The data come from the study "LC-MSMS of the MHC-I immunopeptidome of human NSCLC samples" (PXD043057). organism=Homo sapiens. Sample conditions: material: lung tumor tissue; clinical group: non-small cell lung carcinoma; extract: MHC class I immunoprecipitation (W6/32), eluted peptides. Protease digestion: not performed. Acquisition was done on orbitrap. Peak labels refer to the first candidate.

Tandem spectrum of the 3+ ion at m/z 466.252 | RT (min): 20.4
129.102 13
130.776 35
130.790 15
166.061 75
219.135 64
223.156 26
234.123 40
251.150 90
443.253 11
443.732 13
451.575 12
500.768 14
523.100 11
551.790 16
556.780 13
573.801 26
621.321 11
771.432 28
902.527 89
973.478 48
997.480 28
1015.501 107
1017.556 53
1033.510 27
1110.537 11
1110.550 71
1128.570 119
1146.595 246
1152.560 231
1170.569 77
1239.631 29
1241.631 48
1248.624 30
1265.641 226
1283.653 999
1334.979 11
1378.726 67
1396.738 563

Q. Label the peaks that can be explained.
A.
- a2, 223.156
- b2, 251.150
- y7-NH3++, 443.253
- y8-NH3++, 500.768
- y9++, 573.801
- y7, 902.527
- y8, 1017.556
- y9, 1146.595
- b10-NH3, 1248.624
- b10, 1265.641
- y10, 1283.653
- p, 1396.738

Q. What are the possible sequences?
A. IHEDSTNRRRL
Estimated confidence: confident, 99%

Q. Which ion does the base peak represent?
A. The m/z 1283.653 peak is y10, meaning the last 10 residues (HEDSTNRRRL), charge 1+.